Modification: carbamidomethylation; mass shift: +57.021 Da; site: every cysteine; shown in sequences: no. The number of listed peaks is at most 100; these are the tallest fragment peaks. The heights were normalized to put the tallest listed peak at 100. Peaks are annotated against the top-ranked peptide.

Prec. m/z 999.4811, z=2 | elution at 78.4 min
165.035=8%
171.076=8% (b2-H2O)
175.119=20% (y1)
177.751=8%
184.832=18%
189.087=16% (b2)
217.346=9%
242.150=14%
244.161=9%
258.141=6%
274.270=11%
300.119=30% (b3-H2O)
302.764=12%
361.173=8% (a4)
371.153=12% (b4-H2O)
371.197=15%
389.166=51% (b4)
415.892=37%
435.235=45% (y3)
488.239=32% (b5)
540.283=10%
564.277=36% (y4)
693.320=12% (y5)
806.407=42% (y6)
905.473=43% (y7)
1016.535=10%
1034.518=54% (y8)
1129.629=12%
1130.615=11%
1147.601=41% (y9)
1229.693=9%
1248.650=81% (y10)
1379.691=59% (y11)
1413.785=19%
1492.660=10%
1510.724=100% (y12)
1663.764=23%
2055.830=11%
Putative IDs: {"STEAVMMTLEVLEEPYR": 0.99}
Modified residues: none
Error: -0.5 ppm
Matched intensity: 72%
Bond coverage: 13 of 16
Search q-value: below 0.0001
Species: Drosophila melanogaster
Observed mass: 1996.948 Da
Residues whose order the peaks leave open: S1-T2, E3-A4, P15-Y16

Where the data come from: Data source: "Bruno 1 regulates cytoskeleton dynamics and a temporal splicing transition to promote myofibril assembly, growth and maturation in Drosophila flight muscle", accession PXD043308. The analysed material came from Drosophila melanogaster. Sample conditions: material: flight muscle. Digestion: trypsin. Instrument = Q Exactive HF; fragmentation = HCD.